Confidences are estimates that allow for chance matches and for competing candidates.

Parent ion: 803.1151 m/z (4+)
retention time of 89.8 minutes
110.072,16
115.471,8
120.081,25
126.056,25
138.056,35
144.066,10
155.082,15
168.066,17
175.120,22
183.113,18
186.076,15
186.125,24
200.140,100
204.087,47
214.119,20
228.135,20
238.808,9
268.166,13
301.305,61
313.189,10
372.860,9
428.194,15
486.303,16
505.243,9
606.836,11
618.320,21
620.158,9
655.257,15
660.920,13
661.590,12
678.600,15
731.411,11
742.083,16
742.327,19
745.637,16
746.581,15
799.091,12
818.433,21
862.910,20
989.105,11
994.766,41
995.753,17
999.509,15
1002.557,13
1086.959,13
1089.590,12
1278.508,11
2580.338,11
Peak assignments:
175.12  y1+ +R
505.24  y4+ +TND
618.32  y5+ +L
731.41  y6+ +L
818.43  y7+ +S
1002.56  y9+ +AI
1089.59  y10+ +S
862.91  y15++
994.77  y26+++
228.14  b2+ +NL
200.14  a2+
268.17  internal-LPG
428.19  internal-PGLC[+57.0215]
110.07  immonium H
120.08  immonium F
Top hit: NLPGLC[+57.0215]SDYC[+57.0215]SAFHSNC[+57.0215]HSAISLLTNDR [fairly confident]
Formula: C133H205N41O46S3
Theoretical neutral mass: 3208.4125 Da
Error: +5.9 ppm
Share of listed intensity explained: 39%
Backbone bonds with an ion: 9 of 27
From protein: HHIP-like protein 2 (HHIPL2, Q6UWX4)
Neutral mass: 3208.431 Da
Residues the ladder does not order: N1-L2, P3-F13, H14-H18, A20-I21, T25-D27

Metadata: This sample is of Homo sapiens origin. Recorded for this sample: material: articular cartilage; clinical group: normal (Collins grade 0-1); treatment: no treatment; time: 21 days culture; medium: low-glucose phenol red-free DMEM. The protease used was trypsin. Instrument and fragmentation method: Q Exactive HF-X, HCD.